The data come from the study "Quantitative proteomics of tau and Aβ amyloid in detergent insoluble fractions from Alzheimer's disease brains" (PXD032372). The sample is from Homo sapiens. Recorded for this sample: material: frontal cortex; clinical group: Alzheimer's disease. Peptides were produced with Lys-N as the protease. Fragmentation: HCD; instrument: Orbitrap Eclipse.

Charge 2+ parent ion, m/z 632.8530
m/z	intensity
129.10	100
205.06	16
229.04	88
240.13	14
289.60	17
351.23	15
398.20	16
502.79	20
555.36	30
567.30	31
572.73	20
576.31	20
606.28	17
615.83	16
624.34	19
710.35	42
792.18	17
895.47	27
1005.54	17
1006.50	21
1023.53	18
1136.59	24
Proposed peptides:
#1 KLQGKPQSHEL 0.99
Molecular formula: C55H93N17O17 | Monoisotopic mass: 1263.6935 Da | Explained intensity: 41% | From protein: NudC domain-containing protein 3 (NUDCD3, Q8IVD9) | Neutral mass: 1263.691 Da | Residues whose order the peaks leave open: G4-K5, P6-S8
Labelled peaks: y3 = 398.20; b9^2 = 502.79; b5 = 555.36; b10^2 = 567.30; parent-NH3^2 = 624.34; y6 = 710.35; y8 = 895.47; y9-NH3 = 1006.50; y9 = 1023.53; y10 = 1136.59